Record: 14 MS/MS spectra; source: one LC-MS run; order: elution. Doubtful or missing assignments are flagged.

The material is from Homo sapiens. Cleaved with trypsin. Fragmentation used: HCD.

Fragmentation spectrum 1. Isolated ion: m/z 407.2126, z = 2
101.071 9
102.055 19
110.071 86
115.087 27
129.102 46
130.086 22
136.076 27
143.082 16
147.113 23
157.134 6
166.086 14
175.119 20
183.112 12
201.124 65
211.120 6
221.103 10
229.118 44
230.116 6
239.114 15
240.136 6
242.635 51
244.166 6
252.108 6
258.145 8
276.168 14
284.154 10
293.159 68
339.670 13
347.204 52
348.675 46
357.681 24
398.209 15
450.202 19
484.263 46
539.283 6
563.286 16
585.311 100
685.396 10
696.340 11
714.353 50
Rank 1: VETHATR (99%)
Marked peaks:
102.06	imm(E)
110.07	imm(H)
175.12	y_1
201.12	a_2
211.12	internal-TH-CO
221.10	internal-TH-H2O
229.12	b_2
239.11	internal-TH
242.64	y_4++
276.17	y_2
284.15	y_5-H2O++
293.16	y_5++
347.20	y_3
348.68	y_6-H2O++
357.68	y_6++
398.21	precursor-H2O++
484.26	y_4
585.31	y_5
696.34	y_6-H2O
714.35	y_6

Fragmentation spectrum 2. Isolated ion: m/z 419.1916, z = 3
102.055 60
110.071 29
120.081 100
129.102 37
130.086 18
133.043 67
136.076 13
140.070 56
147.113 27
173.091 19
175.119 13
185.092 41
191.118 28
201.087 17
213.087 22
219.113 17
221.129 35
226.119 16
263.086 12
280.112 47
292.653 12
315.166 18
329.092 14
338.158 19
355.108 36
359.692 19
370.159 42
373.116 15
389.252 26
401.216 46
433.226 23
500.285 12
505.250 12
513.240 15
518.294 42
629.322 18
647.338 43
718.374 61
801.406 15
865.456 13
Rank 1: ETC[Carbamidomethyl]FAEEGK[Carbamidomethyl]K (75%)
Marked peaks:
102.06	a_1
120.08	imm(F)
129.10	y_1-H2O
130.09	y_1-NH3
133.04	imm(C(cam))
147.11	y_1
173.09	internal-AE-CO
191.12	internal-FA-CO
201.09	internal-AE
213.09	b_2-H2O
219.11	internal-FA
315.17	y_5-H2O++
359.69	y_6++
373.12	b_3-H2O
389.25	y_3
433.23	y_7++
500.29	y_4-H2O
513.24	y_8++
518.29	y_4
629.32	y_5-H2O
647.34	y_5
718.37	y_6

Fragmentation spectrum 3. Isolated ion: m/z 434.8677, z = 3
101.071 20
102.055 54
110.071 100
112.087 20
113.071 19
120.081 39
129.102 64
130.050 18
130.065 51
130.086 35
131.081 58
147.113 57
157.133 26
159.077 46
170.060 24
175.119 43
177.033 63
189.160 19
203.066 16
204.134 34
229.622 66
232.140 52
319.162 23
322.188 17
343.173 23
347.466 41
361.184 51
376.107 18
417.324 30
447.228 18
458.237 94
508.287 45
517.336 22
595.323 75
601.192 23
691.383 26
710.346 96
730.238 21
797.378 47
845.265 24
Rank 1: LNMHM[Oxidation]NVQN[Deamidated]GK (35%) / LNM[Oxidation]HMNVQN[Deamidated]GK (25%)
Localization is not certain.
Marked peaks (best match):
101.07	imm(Q)
110.07	imm(H)
129.10	y_1-H2O
130.09	y_1-NH3
147.11	y_1
204.13	y_2
319.16	y_3
447.23	y_4

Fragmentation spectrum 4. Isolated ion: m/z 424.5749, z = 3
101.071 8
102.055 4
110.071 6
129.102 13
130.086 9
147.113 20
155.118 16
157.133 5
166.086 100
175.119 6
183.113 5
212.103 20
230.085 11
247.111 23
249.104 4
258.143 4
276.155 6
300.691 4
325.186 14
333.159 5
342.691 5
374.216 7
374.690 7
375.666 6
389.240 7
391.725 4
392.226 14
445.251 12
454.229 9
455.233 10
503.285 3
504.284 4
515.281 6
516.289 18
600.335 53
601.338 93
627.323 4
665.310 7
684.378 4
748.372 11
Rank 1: LSK[Carbamidomethyl]ELQAAQAR (30%)
Marked peaks:
101.07	imm(Q)
102.06	imm(E)
175.12	y_1
183.11	b_2-H2O
258.14	b_4++
374.22	y_3
445.25	y_4
515.28	b_4
516.29	y_5
627.32	y_6-NH3

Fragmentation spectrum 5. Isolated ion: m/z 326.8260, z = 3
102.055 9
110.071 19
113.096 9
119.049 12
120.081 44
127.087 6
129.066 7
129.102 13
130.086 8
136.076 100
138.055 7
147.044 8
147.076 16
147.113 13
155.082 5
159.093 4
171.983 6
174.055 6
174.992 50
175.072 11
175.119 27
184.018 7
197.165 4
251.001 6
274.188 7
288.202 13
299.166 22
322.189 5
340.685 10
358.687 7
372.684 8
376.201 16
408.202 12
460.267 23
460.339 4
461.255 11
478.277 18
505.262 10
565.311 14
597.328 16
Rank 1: YAM[Oxidation]HWVR (99%)
Marked peaks:
110.07	imm(H)
136.08	imm(Y)
159.09	imm(W)
175.12	y_1
274.19	y_2
299.17	y_4++
340.69	y_5-CH4SO++
372.68	y_5++
376.20	y_6-CH4SO++
408.20	y_6++
460.27	y_3
597.33	y_4

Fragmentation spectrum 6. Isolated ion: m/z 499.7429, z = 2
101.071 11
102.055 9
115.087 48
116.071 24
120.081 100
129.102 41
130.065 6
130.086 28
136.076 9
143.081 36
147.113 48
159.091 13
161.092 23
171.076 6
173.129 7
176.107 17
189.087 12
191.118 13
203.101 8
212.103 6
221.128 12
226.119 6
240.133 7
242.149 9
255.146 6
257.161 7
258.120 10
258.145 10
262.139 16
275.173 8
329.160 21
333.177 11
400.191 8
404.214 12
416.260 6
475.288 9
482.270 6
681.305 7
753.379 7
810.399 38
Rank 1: STGSW[Dioxidation]STLK (35%)
Marked peaks:
129.10	y_1-H2O
130.09	y_1-NH3
147.11	y_1
159.09	imm(W)
161.09	a_2
171.08	b_2-H2O
189.09	b_2
753.38	y_6
810.40	y_7

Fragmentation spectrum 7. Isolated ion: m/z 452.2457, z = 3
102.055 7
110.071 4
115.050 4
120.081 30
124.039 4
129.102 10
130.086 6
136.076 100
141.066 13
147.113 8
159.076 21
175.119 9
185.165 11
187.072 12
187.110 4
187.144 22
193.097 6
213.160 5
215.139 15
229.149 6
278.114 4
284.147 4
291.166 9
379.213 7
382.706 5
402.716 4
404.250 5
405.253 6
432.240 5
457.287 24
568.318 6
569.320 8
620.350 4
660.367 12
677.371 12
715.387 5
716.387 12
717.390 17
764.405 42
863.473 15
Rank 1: GGYTLVSGYPK[Carbamidomethyl]R (40%)
Marked peaks:
115.05	b_2
136.08	imm(Y)
175.12	y_1
185.17	internal-LV-CO
187.11	internal-VS
187.14	internal-TL-CO
213.16	internal-LV
215.14	internal-TL
229.15	y_3++
278.11	b_3
382.71	y_6++
432.24	y_7++
457.29	y_3
620.35	y_4
677.37	y_5
764.41	y_6
863.47	y_7

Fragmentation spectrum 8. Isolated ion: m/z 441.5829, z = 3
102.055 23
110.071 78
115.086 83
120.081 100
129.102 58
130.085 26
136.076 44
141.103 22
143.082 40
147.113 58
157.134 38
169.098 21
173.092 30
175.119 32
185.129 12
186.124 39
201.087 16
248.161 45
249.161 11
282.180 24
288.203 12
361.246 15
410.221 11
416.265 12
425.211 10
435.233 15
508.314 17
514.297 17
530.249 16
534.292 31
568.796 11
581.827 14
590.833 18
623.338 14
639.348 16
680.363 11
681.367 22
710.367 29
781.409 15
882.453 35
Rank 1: AALK[Carbamidomethyl]TASDFITK (90%)
Marked peaks:
115.09	a_2
120.08	imm(F)
129.10	y_1-H2O
130.09	y_1-NH3
143.08	b_2
147.11	y_1
157.13	internal-AL-CO
173.09	internal-TA
185.13	internal-AL
248.16	y_2
361.25	y_3
508.31	y_4
534.29	y_9++
581.83	y_10-H2O++
590.83	y_10++
623.34	y_5
710.37	y_6
781.41	y_7
882.45	y_8

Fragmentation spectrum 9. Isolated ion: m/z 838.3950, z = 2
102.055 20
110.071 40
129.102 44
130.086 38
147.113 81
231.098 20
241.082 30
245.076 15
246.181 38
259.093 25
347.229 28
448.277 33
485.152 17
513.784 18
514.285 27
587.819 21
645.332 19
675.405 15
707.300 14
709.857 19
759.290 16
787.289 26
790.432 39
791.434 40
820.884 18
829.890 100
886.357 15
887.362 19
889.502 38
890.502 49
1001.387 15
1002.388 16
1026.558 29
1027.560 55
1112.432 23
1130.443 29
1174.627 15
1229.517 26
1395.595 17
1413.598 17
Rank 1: EEEDFHVDQVTTVK (99%)
Marked peaks:
102.06	a_1
110.07	imm(H)
129.10	y_1-H2O
130.09	y_1-NH3
147.11	y_1
231.10	a_2
241.08	b_2-H2O
245.08	internal-ED
246.18	y_2
259.09	b_2
347.23	y_3
448.28	y_4
485.15	b_4-H2O
513.78	y_9++
675.41	y_6
707.30	b_12-NH3++
759.29	a_6
787.29	b_6
790.43	y_7
886.36	b_7
889.50	y_8
1001.39	b_8
1002.39	b_8 isotope
1026.56	y_9

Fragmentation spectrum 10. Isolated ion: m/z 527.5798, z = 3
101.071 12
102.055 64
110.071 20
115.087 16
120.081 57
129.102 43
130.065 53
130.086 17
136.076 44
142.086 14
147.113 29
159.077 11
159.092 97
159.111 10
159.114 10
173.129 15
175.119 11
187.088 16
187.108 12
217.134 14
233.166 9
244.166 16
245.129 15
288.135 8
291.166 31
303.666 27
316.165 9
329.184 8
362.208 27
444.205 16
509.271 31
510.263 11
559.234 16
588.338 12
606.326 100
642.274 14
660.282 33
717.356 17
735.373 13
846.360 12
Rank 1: K[Carboxymethyl]AADDTWEPFASGK (70%)
Marked peaks:
102.06	imm(E)
120.08	imm(F)
129.10	y_1-H2O
130.09	y_1-NH3
147.11	y_1
159.08	internal-AS
159.09	imm(W)
159.11	a_1
187.11	y_2-NH3
217.13	internal-PF-CO
245.13	internal-PF
288.14	internal-TW
291.17	y_3
303.67	y_6++
316.17	internal-PFA
329.18	b_3
362.21	y_4
444.21	b_4
509.27	y_5
559.23	b_5
606.33	y_6
642.27	b_6-H2O
660.28	b_6
717.36	y_7-H2O
735.37	y_7
846.36	b_7

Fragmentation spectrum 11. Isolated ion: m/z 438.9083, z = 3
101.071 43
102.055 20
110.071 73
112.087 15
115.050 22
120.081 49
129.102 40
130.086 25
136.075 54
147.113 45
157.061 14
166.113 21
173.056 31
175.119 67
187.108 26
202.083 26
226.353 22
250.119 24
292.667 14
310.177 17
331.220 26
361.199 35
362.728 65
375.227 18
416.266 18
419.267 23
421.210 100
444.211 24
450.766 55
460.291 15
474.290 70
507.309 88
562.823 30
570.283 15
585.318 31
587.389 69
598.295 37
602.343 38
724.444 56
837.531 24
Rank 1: DGQLEVILDRR as its M+1 isotope (75%) / DGQ[Deamidated]LEVILDRR (15%)
Deamidation and a 13C precursor both add about 1 Da.
Marked peaks (best match):
101.07	imm(Q)
102.06	imm(E)
112.09	imm(R-NH3)
166.11	y_2++
173.06	b_2
175.12	y_1
331.22	y_2
450.77	y_7++
507.31	y_8++
562.82	y_9-NH3++

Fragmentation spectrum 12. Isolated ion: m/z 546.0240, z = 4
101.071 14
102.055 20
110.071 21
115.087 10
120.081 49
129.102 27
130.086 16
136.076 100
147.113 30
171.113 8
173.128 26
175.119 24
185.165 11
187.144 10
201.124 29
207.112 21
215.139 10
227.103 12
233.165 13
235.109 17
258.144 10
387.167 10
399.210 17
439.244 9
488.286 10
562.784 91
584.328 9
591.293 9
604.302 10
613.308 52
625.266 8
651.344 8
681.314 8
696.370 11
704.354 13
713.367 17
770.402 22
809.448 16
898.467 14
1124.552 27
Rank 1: YAASSYLSLTPEQWK[Carbamidomethyl]SHR (75%)
Marked peaks:
101.07	imm(Q)
102.06	imm(E)
110.07	imm(H)
136.08	imm(Y)
173.13	internal-LS-CO
175.12	y_1
187.14	internal-LT-CO
201.12	internal-LS
207.11	a_2
215.14	internal-LT
227.10	internal-PE
235.11	b_2
399.21	y_3
562.78	y_8++
584.33	y_4
604.30	y_9-H2O++
613.31	y_9++
625.27	b_6-H2O
704.35	y_11-H2O++
713.37	y_11++
770.40	y_5
898.47	y_6
1124.55	y_8

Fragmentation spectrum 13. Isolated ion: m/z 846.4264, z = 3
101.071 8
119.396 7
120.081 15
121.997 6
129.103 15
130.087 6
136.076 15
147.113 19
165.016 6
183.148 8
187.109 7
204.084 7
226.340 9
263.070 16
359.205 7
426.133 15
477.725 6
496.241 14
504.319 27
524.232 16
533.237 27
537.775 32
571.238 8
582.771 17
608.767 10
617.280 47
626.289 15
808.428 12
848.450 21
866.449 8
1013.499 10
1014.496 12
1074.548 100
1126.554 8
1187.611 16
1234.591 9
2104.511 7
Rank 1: M[Oxidation]DYPK[Carbamidomethyl]QTQVSVLPEGGETPLFK (35%)
Marked peaks:
101.07	imm(Q)
120.08	imm(F)
129.10	y_1-H2O
130.09	y_1-NH3
136.08	imm(Y)
147.11	y_1
187.11	internal-VS
263.07	b_2
426.13	b_3
504.32	y_4
524.23	b_8-H2O++
533.24	b_8++
537.78	y_10++
571.24	internal-PEGGET
582.77	b_9++
617.28	b_10-H2O++
626.29	b_10++
848.45	y_8
1074.55	y_10

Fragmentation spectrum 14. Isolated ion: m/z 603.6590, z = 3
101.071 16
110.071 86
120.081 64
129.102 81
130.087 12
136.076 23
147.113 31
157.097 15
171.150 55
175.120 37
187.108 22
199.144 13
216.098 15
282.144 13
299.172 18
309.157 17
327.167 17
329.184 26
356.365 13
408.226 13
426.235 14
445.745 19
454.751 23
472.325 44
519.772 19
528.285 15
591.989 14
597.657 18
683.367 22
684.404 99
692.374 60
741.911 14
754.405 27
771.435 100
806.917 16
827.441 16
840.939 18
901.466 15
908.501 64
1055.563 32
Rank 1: GVT[Dehydrated]SVSQIFHSPDLAIR (55%) / GVTS[Dehydrated]VSQIFHSPDLAIR (30%)
Localization is not certain.
Marked peaks (best match):
101.07	imm(Q)
110.07	imm(H)
120.08	imm(F)
129.10	a_2
157.10	b_2
175.12	y_1
187.11	internal-SV
216.10	internal-SQ
299.17	a_4
309.16	b_4-H2O
327.17	b_4
329.18	internal-SQI
408.23	b_5-H2O
426.24	b_5
445.75	y_8-H2O++
454.75	y_8++
472.33	y_4
519.77	b_10++
528.29	y_9++
597.66	precursor-H2O+++
683.37	y_12-H2O++
684.40	y_6
692.37	y_12++
741.91	y_13++
754.41	b_8
771.44	y_7
901.47	b_9
908.50	y_8
1055.56	y_9